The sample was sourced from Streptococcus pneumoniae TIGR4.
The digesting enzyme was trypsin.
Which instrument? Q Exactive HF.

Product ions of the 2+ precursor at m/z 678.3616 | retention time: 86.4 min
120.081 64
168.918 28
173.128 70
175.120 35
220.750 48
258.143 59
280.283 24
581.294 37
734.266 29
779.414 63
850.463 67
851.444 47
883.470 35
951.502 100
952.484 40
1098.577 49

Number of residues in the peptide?
13 amino acid residues.

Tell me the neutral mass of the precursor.
1354.709 Da, the result of (m/z minus 1.00728) times 2.

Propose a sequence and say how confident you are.
SGIFTAVVFGMAR
ID confidence: 0.99

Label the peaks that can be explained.
y9 951.502
y8 850.463
immonium F 120.081
y7 779.414
b3 258.143
y10 1098.577
y5 581.294
y1 175.120

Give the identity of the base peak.
m/z 951.502 is y9: the last 9 residues (TAVVFGMAR), charge 1+.